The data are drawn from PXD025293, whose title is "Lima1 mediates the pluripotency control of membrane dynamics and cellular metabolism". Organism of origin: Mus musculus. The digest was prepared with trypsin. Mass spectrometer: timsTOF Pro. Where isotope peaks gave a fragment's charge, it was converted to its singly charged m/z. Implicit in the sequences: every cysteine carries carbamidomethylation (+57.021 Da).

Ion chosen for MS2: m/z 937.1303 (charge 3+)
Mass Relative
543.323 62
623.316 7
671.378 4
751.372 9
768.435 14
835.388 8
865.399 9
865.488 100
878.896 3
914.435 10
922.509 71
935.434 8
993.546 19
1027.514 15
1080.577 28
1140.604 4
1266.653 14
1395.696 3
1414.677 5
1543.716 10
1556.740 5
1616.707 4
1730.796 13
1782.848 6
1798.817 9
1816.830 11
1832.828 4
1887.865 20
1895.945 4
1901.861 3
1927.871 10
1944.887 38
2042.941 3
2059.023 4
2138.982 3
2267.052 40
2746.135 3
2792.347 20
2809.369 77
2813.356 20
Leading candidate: GHSDILQYLLNCEWSAGPPQPGTLR
Probability correct: 99%
Next best: nothing close
Elemental formula: C124H189N35O38S
Calculated mass: 2808.3653 Da
Error: +1.3 ppm
Intensity explained: 88%
Bonds covered: 14 of 24
Source protein: Protein TANC1 (Tanc1, Q0VGY8)
Observed mass: 2808.369 Da
Peak annotations:
543.323,y5
623.316,b6
671.378,y6
751.372,b7
768.435,y7
835.388,y15^2+
865.399,b14^2+
865.488,y8
914.435,b8
922.509,y9
935.434,b16-H2O^2+
993.546,y10
1027.514,b9
1080.577,y11
1140.604,b10
1266.653,y12
1395.696,y13
1414.677,b12
1543.716,b13
1782.848,y16
1798.817,b15-H2O
1816.830,b15
1887.865,b16
1895.945,y17
1927.871,b17-NH3
1944.887,b17
2138.982,b19
2267.052,b20
2809.369,p